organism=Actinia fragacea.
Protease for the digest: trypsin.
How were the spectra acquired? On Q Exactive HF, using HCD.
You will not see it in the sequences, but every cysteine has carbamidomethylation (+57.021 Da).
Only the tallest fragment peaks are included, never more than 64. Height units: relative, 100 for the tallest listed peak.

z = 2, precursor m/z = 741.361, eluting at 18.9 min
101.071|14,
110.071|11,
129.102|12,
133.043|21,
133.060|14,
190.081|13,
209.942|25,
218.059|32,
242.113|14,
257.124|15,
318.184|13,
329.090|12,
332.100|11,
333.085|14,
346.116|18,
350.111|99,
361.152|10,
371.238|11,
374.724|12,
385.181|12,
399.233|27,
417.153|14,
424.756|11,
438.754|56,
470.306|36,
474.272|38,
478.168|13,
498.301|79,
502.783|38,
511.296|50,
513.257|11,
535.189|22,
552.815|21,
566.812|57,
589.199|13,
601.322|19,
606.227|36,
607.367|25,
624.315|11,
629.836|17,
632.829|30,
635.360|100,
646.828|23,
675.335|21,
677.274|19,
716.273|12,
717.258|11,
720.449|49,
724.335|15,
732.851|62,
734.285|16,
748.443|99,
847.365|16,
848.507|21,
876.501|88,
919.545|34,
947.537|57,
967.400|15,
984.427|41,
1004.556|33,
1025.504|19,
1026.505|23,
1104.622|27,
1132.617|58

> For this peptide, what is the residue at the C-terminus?
Asparagine (N)

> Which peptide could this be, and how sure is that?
{"REIVHLQAGQCGN": "fairly high"}

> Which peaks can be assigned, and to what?
b5 635.360
y3 350.111
b6 748.443
b7 876.501
b4 498.301
p-NH3^2+ 732.851
b10 1132.617
b10^2+ 566.812
b8 947.537
b7^2+ 438.754
a6 720.449
y9 984.427
b9^2+ 502.783
b8^2+ 474.272
y6 606.227
a4 470.306
a8 919.545
b9 1004.556
internal CG 218.059
a10 1104.622
b3 399.233
a5 607.367
b11^2+ 646.828
y5 535.189
a7 848.507
immonium C(cam) 133.043
b12^2+ 675.335
internal GQC 346.116
y8 847.365
y7 734.285
y9-NH3 967.400
internal QAG 257.124
y3-NH3 333.085
immonium Q 101.071
y1 133.060
internal AGQC 417.153
y6-NH3 589.199
y2 190.081
y4 478.168
internal QAGQ 385.181
b6^2+ 374.724
y7-NH3 717.258
y3-H2O 332.100
immonium H 110.071
a3 371.238